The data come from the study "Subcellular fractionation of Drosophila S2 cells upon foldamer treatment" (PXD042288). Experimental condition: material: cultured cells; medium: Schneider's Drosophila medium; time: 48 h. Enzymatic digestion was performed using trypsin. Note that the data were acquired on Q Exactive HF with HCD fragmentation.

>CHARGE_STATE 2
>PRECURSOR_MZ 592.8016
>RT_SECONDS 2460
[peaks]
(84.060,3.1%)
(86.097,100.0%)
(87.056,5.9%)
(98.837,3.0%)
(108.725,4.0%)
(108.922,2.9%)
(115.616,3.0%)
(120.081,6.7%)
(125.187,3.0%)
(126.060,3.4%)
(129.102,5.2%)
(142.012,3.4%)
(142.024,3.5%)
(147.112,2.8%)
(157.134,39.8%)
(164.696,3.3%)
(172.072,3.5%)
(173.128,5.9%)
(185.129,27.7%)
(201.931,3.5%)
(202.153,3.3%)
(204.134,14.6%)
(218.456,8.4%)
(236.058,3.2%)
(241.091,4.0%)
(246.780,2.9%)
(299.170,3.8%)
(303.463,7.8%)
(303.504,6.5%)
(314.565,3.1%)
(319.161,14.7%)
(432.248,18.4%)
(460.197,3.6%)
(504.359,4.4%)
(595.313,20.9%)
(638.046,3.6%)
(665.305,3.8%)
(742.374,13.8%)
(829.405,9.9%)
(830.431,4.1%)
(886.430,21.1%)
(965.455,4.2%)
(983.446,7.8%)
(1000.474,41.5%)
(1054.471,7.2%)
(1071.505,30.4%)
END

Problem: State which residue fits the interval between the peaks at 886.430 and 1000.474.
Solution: The interval measures 114.044 and matches asparagine (N), residue mass 114.043.

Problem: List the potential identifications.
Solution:
- IANGSFYLDGK | very high

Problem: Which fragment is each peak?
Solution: 86.097 imm. L/I, 87.056 imm. N, 120.081 imm. F, 129.102 y1-H2O, 147.112 y1, 157.134 a2, 172.072 internal-NG, 185.129 b2, 204.134 y2, 299.170 b3, 319.161 y3, 432.248 y4, 595.313 y5, 742.374 y6, 829.405 y7, 886.430 y8, 983.446 y9-NH3, 1000.474 y9, 1054.471 y10-NH3, 1071.505 y10